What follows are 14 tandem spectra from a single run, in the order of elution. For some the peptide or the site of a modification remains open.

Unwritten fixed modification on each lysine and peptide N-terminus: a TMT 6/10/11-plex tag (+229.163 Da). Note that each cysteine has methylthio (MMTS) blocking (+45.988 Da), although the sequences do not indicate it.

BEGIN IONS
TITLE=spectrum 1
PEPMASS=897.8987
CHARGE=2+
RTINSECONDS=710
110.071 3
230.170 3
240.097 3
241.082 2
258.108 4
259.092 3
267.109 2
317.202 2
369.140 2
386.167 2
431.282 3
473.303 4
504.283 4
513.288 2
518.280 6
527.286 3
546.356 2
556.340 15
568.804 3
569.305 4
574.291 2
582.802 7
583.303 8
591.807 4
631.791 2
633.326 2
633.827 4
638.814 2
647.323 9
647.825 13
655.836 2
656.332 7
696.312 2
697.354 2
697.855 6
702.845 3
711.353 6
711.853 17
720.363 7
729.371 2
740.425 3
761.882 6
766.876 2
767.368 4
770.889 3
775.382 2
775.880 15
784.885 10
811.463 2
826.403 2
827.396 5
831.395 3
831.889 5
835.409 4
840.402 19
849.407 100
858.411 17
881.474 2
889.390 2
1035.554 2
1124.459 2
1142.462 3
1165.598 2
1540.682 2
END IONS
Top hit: SRT(ph)PSASHEEQQE
Conf.: 0.90
Close rivals: SRTPS(ph)ASHEEQQE 0.05
Modified residues: phosphorylation on T3
Interpreted peaks, assuming the first: [(110.071, "immonium H"), (230.170, "cleaved tag"), (258.108, "y2-H2O"), (259.092, "y2-NH3"), (317.202, "b1"), (386.167, "y3-H2O"), (473.303, "b2"), (518.280, "b8-H3PO4^2+"), (556.340, "b3-H3PO4"), (582.802, "b9-H3PO4^2+"), (583.303, "b9-H3PO4^2+ iso1"), (631.791, "b9^2+"), (647.323, "b10-H3PO4^2+"), (647.825, "b10-H3PO4^2+ iso1"), (696.312, "b10^2+"), (711.353, "b11-H3PO4^2+"), (740.425, "b5-H3PO4"), (775.382, "b12-H3PO4^2+"), (811.463, "b6-H3PO4"), (889.390, "precursor-NH3^2+"), (1035.554, "b8-H3PO4"), (1124.459, "y10-NH3")]

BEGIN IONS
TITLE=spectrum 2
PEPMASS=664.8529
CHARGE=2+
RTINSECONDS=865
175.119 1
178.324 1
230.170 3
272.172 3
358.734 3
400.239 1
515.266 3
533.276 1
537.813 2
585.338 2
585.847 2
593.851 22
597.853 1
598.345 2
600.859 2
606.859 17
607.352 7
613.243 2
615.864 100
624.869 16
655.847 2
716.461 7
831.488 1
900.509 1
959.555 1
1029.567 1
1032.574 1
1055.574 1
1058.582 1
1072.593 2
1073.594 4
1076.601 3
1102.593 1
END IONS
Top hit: TS(ph)DKSPR
Conf.: 0.70
Close rivals: T(ph)SDKSPR 0.30
Interpreted peaks, assuming the first: [(175.119, "y1"), (230.170, "cleaved tag"), (272.172, "y2"), (358.734, "y4^2+"), (400.239, "b2-H3PO4"), (515.266, "b3-H3PO4"), (613.243, "b3"), (615.864, "precursor-H3PO4^2+"), (655.847, "precursor-H2O^2+"), (716.461, "y4"), (831.488, "y5"), (900.509, "y6-H3PO4"), (959.555, "b5-H3PO4")]

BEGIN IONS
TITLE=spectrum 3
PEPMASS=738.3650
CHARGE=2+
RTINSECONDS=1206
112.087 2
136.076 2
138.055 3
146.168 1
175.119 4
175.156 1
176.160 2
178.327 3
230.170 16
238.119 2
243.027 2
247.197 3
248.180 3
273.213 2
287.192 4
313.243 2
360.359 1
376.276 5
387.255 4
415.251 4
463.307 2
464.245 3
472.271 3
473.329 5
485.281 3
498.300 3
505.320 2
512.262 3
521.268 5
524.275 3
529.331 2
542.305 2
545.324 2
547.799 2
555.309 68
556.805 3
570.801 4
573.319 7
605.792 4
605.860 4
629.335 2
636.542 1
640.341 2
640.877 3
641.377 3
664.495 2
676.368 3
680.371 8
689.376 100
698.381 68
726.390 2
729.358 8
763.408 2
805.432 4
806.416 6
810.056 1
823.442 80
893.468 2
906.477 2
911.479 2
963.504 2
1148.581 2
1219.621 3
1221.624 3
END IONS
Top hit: GQGT(ph)PPSGPGVGR
Conf.: 0.99
Close rivals: nothing close
Modified residues: phosphorylation on T4 | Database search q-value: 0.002
Interpreted peaks: [(112.087, "immonium R-NH3"), (175.119, "y1"), (230.170, "cleaved tag"), (287.192, "b1"), (387.255, "a2"), (415.251, "b2"), (472.271, "b3"), (485.281, "y5"), (542.305, "y6"), (555.309, "b4-H3PO4"), (629.335, "y7"), (689.376, "precursor-H3PO4^2+"), (726.390, "y8"), (729.358, "precursor-H2O^2+"), (805.432, "y9-H2O"), (806.416, "y9-NH3"), (823.442, "y9"), (893.468, "b8-H3PO4"), (906.477, "y10-H3PO4"), (963.504, "y11-H3PO4")]

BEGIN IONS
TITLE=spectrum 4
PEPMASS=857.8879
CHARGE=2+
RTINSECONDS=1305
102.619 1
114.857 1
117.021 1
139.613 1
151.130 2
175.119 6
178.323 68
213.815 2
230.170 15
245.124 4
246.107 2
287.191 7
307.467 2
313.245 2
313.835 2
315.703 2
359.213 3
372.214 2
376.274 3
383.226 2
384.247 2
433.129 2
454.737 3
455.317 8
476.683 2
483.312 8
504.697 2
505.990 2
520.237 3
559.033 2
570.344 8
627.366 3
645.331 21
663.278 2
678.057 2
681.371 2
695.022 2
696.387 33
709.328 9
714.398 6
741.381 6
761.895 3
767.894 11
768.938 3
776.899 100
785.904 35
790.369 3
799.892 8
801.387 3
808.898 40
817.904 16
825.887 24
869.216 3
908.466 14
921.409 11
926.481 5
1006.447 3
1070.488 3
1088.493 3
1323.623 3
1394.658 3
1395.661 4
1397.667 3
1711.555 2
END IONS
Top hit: GPVSGS(ph)PDSM(ox)NVSR
Conf.: 0.99
Close rivals: nothing close
Modified residues: phosphorylation on S6 and oxidation on M10 | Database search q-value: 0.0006
Interpreted peaks: [(175.119, "y1"), (230.170, "cleaved tag"), (245.124, "y2-NH3"), (287.191, "b1"), (384.247, "b2"), (455.317, "a3"), (483.312, "b3"), (570.344, "b4"), (627.366, "b5"), (645.331, "y6-CH4SO"), (696.387, "b6-H3PO4"), (709.328, "y6"), (808.898, "precursor-H3PO4^2+"), (825.887, "precursor-CH4SO^2+"), (908.466, "b8-H3PO4"), (921.409, "y8"), (1006.447, "b8")]

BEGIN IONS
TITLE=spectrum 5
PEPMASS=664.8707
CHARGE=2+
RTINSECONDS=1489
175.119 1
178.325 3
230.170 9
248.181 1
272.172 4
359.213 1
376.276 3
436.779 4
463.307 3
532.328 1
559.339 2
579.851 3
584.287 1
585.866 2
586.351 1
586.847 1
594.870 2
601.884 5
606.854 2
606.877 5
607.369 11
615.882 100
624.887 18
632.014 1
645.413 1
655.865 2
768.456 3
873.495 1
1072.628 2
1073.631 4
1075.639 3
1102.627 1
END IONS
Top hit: EARLS(ph)SK
Conf.: 0.98
Close rivals: nothing close
Modified residues: phosphorylation on S5 | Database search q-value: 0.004
Interpreted peaks: [(230.170, "cleaved tag"), (359.213, "b1"), (376.276, "y1"), (436.779, "y6-H3PO4^2+"), (463.307, "y2"), (532.328, "y3-H3PO4"), (586.351, "b3"), (615.882, "precursor-H3PO4^2+"), (645.413, "y4-H3PO4"), (655.865, "precursor-H2O^2+"), (768.456, "b5-H3PO4")]

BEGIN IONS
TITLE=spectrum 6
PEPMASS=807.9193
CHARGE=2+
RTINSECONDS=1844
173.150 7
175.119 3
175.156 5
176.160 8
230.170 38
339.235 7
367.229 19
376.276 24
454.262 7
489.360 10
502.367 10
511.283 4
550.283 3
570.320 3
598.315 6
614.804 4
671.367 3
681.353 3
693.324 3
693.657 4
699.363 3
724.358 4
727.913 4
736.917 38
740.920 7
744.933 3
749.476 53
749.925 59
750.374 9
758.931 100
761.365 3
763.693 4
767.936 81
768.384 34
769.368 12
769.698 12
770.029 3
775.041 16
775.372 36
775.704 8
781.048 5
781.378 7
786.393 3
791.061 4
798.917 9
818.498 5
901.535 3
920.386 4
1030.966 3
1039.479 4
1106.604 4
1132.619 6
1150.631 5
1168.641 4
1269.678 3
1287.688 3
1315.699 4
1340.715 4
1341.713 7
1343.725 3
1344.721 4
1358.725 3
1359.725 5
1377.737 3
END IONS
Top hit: HSGSTS(ph)PYLK
Conf.: 0.99
Close rivals: nothing close
Modified residues: phosphorylation on S6 | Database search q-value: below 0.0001
Interpreted peaks: [(230.170, "cleaved tag"), (339.235, "a1"), (367.229, "b1"), (376.276, "y1"), (454.262, "b2"), (489.360, "y2"), (511.283, "b3"), (570.320, "a4"), (598.315, "b4"), (671.367, "a5"), (681.353, "b5-H2O"), (699.363, "b5"), (749.476, "y4"), (758.931, "precursor-H3PO4^2+"), (768.384, "b6-H3PO4"), (798.917, "precursor-H2O^2+"), (818.498, "y5-H3PO4"), (1150.631, "y9-H3PO4")]

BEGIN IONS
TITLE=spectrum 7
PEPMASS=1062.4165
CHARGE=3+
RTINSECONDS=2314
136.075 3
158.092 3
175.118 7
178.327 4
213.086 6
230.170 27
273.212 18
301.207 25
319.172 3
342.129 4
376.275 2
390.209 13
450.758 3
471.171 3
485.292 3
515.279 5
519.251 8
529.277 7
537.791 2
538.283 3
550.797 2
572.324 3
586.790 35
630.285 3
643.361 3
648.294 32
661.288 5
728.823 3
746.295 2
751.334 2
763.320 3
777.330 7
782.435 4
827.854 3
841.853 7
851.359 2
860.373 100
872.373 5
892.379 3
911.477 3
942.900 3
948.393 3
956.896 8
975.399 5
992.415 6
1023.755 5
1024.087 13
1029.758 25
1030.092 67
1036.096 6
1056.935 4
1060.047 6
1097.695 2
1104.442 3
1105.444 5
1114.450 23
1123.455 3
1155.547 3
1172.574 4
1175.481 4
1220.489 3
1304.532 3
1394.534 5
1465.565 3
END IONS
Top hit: APSSAREEDCYS(ph)ETEAEDPDEEAGSR
Conf.: 0.99
Close rivals: nothing close
Modified residues: phosphorylation on S12 | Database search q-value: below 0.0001
Interpreted peaks: [(136.075, "immonium Y"), (158.092, "y1-NH3"), (175.118, "y1"), (213.086, "DP internal"), (230.170, "cleaved tag"), (273.212, "a1"), (301.207, "b1"), (319.172, "y3"), (342.129, "EDP internal"), (390.209, "y4"), (471.171, "PDEE internal"), (485.292, "b3"), (519.251, "y5"), (529.277, "b8^2+"), (572.324, "b4"), (586.790, "b9^2+"), (630.285, "y6-H2O"), (643.361, "b5"), (648.294, "y6"), (661.288, "b10^2+"), (746.295, "y7-NH3"), (763.320, "y7"), (777.330, "b12-H3PO4^2+"), (782.435, "b6-NH3"), (841.853, "b13-H3PO4^2+"), (860.373, "y8"), (892.379, "b14-H3PO4^2+"), (911.477, "b7-NH3"), (956.896, "b15-H3PO4^2+"), (975.399, "y9"), (992.415, "b16-H3PO4^2+"), (1029.758, "precursor-H3PO4^3+"), (1030.092, "precursor-H3PO4^3+ iso1"), (1056.935, "b17-H3PO4^2+"), (1104.442, "y10"), (1114.450, "b18-H3PO4^2+"), (1155.547, "b9-NH3"), (1172.574, "b9"), (1175.481, "y11"), (1220.489, "b20-H3PO4^2+"), (1304.532, "y12")]

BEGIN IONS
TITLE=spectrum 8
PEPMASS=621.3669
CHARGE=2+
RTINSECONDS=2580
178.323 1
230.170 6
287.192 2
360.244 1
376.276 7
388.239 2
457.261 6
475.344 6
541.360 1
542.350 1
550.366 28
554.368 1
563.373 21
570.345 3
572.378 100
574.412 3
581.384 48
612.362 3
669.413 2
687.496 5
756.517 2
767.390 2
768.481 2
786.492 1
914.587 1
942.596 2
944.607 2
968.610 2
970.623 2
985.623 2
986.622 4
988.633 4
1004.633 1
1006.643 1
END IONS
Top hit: GTS(ph)LVVK
Conf.: 0.98
Close rivals: nothing close
Modified residues: phosphorylation on S3 | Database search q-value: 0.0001
Interpreted peaks: [(230.170, "cleaved tag"), (287.192, "b1"), (360.244, "a2"), (376.276, "y1"), (388.239, "b2"), (457.261, "b3-H3PO4"), (475.344, "y2"), (570.345, "b4-H3PO4"), (572.378, "precursor-H3PO4^2+"), (574.412, "y3"), (612.362, "precursor-H2O^2+"), (669.413, "b5-H3PO4"), (687.496, "y4"), (756.517, "y5-H3PO4"), (767.390, "b5"), (768.481, "b6-H3PO4")]

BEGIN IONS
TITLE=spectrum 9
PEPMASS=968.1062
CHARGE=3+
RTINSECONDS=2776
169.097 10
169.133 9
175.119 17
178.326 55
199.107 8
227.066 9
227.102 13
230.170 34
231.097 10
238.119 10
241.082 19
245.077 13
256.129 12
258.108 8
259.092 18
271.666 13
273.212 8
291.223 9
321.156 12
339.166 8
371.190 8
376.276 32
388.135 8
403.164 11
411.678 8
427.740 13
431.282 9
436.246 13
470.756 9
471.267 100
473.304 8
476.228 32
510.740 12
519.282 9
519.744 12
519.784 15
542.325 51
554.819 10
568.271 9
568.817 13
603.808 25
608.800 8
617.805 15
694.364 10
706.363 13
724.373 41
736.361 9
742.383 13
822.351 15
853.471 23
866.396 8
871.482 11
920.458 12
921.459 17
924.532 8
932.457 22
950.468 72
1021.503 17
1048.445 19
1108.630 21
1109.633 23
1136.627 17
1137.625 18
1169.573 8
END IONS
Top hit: SRS(ph)PVDSPVPASM(ox)FAPEPSS(ph)PGAAR
Conf.: 0.65
Close rivals: SRSPVDS(ph)PVPASM(ox)FAPEPSS(ph)PGAAR 0.20
Interpreted peaks, assuming the first: [(169.097, "PA internal"), (175.119, "y1"), (199.107, "PE-CO internal"), (227.102, "PE internal"), (230.170, "cleaved tag"), (238.119, "PAS-H2O internal"), (256.129, "PAS internal"), (271.666, "b3-H3PO4^2+"), (403.164, "y8-NH3^2+"), (411.678, "y8^2+"), (470.756, "b7-H3PO4^2+"), (471.267, "y5"), (473.304, "b2"), (476.228, "b6^2+"), (510.740, "b7-H2O^2+"), (519.282, "b8-H3PO4^2+"), (519.744, "b7^2+"), (542.325, "b3-H3PO4"), (568.271, "b8^2+"), (568.817, "b9-H3PO4^2+"), (608.800, "b9-H2O^2+"), (617.805, "b9^2+"), (724.373, "y8-H3PO4"), (736.361, "b12-H2O^2+"), (822.351, "y8"), (853.471, "b6-H3PO4"), (950.468, "y10-H3PO4"), (1021.503, "y11-H3PO4"), (1048.445, "y10"), (1136.627, "b9-H3PO4"), (1137.625, "b9-H3PO4 iso1")]

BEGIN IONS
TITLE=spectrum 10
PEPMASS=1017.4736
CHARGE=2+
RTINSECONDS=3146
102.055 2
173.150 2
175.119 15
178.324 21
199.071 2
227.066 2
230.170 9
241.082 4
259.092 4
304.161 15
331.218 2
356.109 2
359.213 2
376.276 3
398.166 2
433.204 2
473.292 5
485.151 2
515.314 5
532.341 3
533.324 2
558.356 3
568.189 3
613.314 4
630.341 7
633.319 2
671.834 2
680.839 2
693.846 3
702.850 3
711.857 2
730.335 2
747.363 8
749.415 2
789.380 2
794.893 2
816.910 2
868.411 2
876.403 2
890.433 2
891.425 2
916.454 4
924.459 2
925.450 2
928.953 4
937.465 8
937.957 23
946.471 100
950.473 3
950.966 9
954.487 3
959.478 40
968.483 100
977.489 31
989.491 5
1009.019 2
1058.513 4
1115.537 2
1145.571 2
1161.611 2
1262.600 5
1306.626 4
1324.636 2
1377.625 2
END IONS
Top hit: ERDFTS(ph)LENTVEER
Conf.: 0.90
Close rivals: ERDFT(ph)SLENTVEER 0.10
Modified residues: phosphorylation on S6
Interpreted peaks, assuming the first: [(102.055, "immonium E"), (175.119, "y1"), (230.170, "cleaved tag"), (304.161, "y2"), (331.218, "a1"), (359.213, "b1"), (433.204, "y3"), (515.314, "b2"), (613.314, "b3-NH3"), (630.341, "b3"), (633.319, "y5"), (702.850, "b10-H3PO4^2+"), (730.335, "y6-NH3"), (747.363, "y6"), (789.380, "y13-H3PO4^2+"), (816.910, "b12-H3PO4^2+"), (876.403, "y7"), (968.483, "precursor-H3PO4^2+"), (989.491, "y8"), (1058.513, "y9-H3PO4"), (1306.626, "y11-H3PO4")]

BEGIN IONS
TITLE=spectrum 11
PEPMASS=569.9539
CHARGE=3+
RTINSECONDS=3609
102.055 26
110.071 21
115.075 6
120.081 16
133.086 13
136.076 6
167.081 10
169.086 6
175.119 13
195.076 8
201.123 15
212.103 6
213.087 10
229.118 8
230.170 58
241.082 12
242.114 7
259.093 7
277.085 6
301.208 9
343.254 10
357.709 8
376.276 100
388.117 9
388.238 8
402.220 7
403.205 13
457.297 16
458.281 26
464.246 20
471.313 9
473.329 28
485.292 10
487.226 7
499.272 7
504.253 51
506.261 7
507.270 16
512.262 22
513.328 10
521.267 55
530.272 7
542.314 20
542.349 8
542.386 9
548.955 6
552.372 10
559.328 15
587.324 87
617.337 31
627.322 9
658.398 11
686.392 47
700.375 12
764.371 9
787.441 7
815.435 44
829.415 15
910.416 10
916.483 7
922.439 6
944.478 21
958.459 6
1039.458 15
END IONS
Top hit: IDEVEEM(ox)LTNNR
Conf.: 0.99
Close rivals: nothing close
Modified residues: oxidation on M7 | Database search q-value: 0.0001
Interpreted peaks: [(102.055, "immonium E"), (175.119, "y1"), (230.170, "cleaved tag"), (343.254, "b1"), (403.205, "y3"), (458.281, "b2"), (487.226, "y4-NH3"), (504.253, "y4"), (559.328, "a3"), (587.324, "b3"), (617.337, "y5"), (658.398, "a4"), (686.392, "b4"), (700.375, "y6-CH4SO"), (764.371, "y6"), (787.441, "a5"), (815.435, "b5"), (829.415, "y7-CH4SO"), (916.483, "a6"), (944.478, "b6"), (958.459, "y8-CH4SO")]

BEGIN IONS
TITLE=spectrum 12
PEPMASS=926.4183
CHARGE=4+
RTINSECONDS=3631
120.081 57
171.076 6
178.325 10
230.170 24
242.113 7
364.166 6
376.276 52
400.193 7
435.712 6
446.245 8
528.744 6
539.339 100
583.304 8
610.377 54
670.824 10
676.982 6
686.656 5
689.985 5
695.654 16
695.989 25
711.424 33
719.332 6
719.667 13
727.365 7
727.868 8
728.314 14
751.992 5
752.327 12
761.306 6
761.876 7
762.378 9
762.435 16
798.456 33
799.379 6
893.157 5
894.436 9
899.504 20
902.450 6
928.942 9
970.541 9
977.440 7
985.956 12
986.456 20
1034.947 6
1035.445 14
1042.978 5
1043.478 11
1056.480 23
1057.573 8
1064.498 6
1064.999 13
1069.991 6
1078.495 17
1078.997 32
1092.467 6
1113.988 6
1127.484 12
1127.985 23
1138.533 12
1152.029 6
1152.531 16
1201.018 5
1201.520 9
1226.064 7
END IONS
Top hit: SEHSEAADQRLS(ph)TYS(ph)DGGAFFSATSTAYK
Conf.: 0.35
Close rivals: SEHSEAADQRLS(ph)TY(ph)SDGGAFFSATSTAYK 0.25; SEHSEAADQRLS(ph)T(ph)YSDGGAFFSATSTAYK 0.25
Interpreted peaks, assuming the first: [(120.081, "immonium F"), (230.170, "cleaved tag"), (376.276, "y1"), (400.193, "b5^2+"), (435.712, "b6^2+"), (446.245, "b2"), (528.744, "b8^2+"), (539.339, "y2"), (583.304, "b3"), (610.377, "y3"), (670.824, "b10^2+"), (711.424, "y4"), (727.365, "b11^2+"), (727.868, "b11^2+ iso1"), (761.876, "b12-H3PO4^2+"), (762.378, "b12-H3PO4^2+ iso1"), (798.456, "y5"), (799.379, "b5"), (899.504, "y6"), (970.541, "y7"), (977.440, "b15-H3PO4^2+"), (1034.947, "b16-H3PO4^2+"), (1035.445, "b16-H3PO4^2+ iso1"), (1056.480, "b8"), (1057.573, "y8"), (1127.484, "b19-H3PO4^2+"), (1127.985, "b19-H3PO4^2+ iso1"), (1201.018, "b20-H3PO4^2+"), (1201.520, "b20-H3PO4^2+ iso1")]

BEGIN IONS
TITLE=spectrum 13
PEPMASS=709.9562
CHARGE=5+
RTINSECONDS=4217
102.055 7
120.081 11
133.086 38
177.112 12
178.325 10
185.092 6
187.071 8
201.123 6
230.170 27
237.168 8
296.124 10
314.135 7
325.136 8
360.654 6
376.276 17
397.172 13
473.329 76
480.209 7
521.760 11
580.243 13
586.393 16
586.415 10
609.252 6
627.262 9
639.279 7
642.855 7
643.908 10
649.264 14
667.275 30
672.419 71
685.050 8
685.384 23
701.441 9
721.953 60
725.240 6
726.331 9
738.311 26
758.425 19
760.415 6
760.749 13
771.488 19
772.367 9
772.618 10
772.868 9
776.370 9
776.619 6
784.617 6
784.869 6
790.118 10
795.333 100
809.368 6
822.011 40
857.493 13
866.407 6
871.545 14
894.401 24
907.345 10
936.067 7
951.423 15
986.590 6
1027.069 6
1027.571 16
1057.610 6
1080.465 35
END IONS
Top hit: CSNSAGVGEPS(ph)ETTEVTVVGDKLDIPK
Conf.: 0.50
Close rivals: CSNSAGVGEPSET(ph)TEVTVVGDKLDIPK 0.30; CSNSAGVGEPSETT(ph)EVTVVGDKLDIPK 0.05
Interpreted peaks, assuming the first: [(102.055, "immonium E"), (187.071, "GE internal"), (201.123, "VT internal"), (230.170, "cleaved tag"), (237.168, "y2^2+"), (376.276, "y1"), (473.329, "y2"), (580.243, "b3"), (586.393, "y6^2+"), (586.415, "y3"), (639.279, "a4"), (643.908, "y7^2+"), (649.264, "b4-H2O"), (667.275, "b4"), (672.419, "y8^2+"), (701.441, "y4"), (721.953, "y9^2+"), (725.240, "PS(ph)ETTE internal"), (738.311, "b5"), (771.488, "y10^2+"), (795.333, "b6"), (822.011, "y11^2+"), (866.407, "a7"), (871.545, "y12^2+"), (894.401, "b7"), (936.067, "y13^2+"), (951.423, "b8"), (986.590, "y14^2+"), (1080.465, "b9")]

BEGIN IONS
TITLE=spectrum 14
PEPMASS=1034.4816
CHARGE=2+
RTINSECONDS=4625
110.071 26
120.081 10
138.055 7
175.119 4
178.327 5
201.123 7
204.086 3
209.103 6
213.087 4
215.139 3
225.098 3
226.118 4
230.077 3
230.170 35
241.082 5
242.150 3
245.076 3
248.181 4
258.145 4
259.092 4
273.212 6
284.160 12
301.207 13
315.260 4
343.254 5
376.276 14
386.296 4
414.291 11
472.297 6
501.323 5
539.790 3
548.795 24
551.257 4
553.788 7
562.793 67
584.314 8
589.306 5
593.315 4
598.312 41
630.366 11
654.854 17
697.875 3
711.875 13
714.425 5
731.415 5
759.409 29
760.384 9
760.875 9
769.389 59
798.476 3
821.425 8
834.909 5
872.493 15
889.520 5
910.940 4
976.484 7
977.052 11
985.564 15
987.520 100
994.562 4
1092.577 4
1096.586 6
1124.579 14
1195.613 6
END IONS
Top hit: AISEELDHALNDMTS(ph)I
Conf.: 0.75
Close rivals: AISEELDHALNDMT(ph)SI 0.25
Interpreted peaks, assuming the first: [(110.071, "immonium H"), (201.123, "y2-H3PO4"), (209.103, "HA internal"), (230.077, "ND internal"), (230.170, "cleaved tag"), (241.082, "EE-H2O internal"), (259.092, "EE internal"), (273.212, "a1"), (301.207, "b1"), (386.296, "a2"), (414.291, "b2"), (501.323, "b3"), (553.788, "b8-H2O^2+"), (562.793, "b8^2+"), (589.306, "b9-H2O^2+"), (598.312, "b9^2+"), (630.366, "b4"), (654.854, "b10^2+"), (711.875, "b11^2+"), (731.415, "a5"), (759.409, "b5"), (760.384, "b12-H2O^2+"), (760.875, "b12-NH3^2+"), (769.389, "b12^2+"), (834.909, "b13^2+"), (872.493, "b6"), (987.520, "b7"), (1096.586, "a8"), (1124.579, "b8"), (1195.613, "b9")]

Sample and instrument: organism=Mus musculus. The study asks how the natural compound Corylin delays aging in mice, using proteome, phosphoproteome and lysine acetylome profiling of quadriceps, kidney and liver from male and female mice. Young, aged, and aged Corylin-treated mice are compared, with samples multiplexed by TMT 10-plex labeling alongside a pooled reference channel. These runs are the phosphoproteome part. The sample: strain: C57BL/6J; material: quadriceps muscle; extract: TiO2 phosphopeptide enrichment (acetyl-lysine flow-through); sex: male; mixed groups: young, aged, aged + Corylin, pooled reference. For digestion, trypsin was used. Which instrument? Orbitrap Fusion Lumos.